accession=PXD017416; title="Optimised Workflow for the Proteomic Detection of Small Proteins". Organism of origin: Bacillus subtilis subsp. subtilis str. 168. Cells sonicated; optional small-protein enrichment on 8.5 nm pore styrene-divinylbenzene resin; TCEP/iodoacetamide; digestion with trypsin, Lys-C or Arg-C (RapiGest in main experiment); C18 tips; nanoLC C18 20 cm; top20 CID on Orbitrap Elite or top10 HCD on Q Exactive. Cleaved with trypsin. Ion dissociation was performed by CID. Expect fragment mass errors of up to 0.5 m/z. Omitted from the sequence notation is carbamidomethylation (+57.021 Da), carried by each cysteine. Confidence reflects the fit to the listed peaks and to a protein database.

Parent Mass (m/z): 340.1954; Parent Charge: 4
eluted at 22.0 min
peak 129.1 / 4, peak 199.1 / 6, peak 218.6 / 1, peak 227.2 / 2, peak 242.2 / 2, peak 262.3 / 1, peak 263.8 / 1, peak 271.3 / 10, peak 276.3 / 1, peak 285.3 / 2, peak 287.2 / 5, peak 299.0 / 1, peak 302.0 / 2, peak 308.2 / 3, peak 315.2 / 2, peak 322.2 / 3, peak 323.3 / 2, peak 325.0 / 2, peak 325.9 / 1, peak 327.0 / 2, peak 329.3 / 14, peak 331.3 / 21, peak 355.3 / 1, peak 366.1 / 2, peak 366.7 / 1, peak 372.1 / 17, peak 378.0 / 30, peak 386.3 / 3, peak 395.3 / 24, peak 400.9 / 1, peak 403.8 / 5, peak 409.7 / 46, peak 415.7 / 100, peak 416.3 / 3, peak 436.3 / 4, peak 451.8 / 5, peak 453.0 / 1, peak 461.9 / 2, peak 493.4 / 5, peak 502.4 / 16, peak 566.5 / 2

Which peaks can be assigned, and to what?
199.1 -> a2, 227.2 -> b2, 287.2 -> y4++, 322.2 -> y2, 329.3 -> y8-H2O+++, 372.1 -> y9-H2O+++, 378.0 -> y9+++, 386.3 -> y6-H2O++, 395.3 -> y6++, 409.7 -> y10-H2O+++, 415.7 -> y10+++, 436.3 -> y3, 451.8 -> y7++, 493.4 -> y8-H2O++, 502.4 -> y8++

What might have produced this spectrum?
LLKTLTDHNFR
Confidence: high, 99%
Next best: none found